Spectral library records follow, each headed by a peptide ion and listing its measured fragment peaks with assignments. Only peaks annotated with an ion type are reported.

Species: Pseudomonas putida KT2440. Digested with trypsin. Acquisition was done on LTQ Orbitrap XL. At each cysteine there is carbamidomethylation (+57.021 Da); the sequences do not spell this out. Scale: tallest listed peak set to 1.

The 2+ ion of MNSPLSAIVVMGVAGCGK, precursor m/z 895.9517
(183.149 0.09) = internal PL-CO
(211.145 0.04) = internal PL
(246.090 0.35) = b(2)
(280.165 0.14) = internal SPL-H2O
(298.178 0.15) = internal SPL
(333.123 0.24) = b(3)
(369.214 0.09) = internal PLSA
(421.186 0.31) = y(4)
(482.298 0.05) = internal PLSAI
(492.224 0.44) = y(5)
(648.314 0.65) = y(7)
(779.355 0.63) = y(8)
(878.422 0.63) = y(9)
(977.491 1.00) = y(10)
(1090.576 0.56) = y(11)
(1161.614 0.36) = y(12)
(1248.650 0.49) = y(13)
(1458.779 0.31) = y(15)
Confidence in the match: 99%